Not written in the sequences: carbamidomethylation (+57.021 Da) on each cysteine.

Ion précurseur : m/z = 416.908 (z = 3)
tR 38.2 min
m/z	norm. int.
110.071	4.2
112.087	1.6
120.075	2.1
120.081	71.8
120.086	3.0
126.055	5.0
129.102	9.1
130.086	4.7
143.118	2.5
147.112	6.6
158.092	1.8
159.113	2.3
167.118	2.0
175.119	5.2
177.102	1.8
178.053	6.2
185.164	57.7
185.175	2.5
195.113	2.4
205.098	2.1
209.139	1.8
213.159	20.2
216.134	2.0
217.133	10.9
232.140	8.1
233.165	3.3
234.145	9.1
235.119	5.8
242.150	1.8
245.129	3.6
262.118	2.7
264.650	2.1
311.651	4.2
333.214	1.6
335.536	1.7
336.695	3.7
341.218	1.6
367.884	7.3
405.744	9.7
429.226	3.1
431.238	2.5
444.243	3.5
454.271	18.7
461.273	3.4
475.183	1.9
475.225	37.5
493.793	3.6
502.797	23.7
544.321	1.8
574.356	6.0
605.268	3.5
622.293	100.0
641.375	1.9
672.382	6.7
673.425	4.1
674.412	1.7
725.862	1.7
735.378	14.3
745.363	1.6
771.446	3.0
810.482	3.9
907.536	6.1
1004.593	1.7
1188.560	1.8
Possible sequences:
1) FPPPHVIQVSK, 99%
Modifications: none; Elemental formula: C60H93N15O14; Calculated monoisotopic mass: 1247.7026 Da; Explained intensity: 42%; Backbone bonds with an ion: 10 of 10; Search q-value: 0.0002
Marked peaks:
120.08,imm(F)
502.80,y9++
454.27,y8++
217.13,a2
405.74,y7++
234.15,y2
129.10,y1-H2O
367.88,y10+++
672.38,PPHVIQ internal
147.11,y1
907.54,y8
574.36,y5
130.09,y1-NH3
110.07,imm(H)
673.43,y6
810.48,y7
493.79,y9-H2O++
245.13,b2
444.24,y4-NH3
461.27,y4
429.23,PPPH internal
431.24,PPHV internal
216.13,y2-H2O
641.38,PPPHVI internal
544.32,PPHVI internal
1004.59,y9
335.54,y9+++
333.21,y3
341.22,VIQ internal

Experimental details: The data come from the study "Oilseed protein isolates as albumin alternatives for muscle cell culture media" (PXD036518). Sample details: organism: Glycine max; material: soybean protein isolate; extract: alkaline extraction, acid precipitation, soluble at pH 7.2, ultrafiltration 3 kDa. The peptides come from proteins digested with trypsin. Tandem mass spectra were obtained on Orbitrap Exploris 480 by means of HCD fragmentation.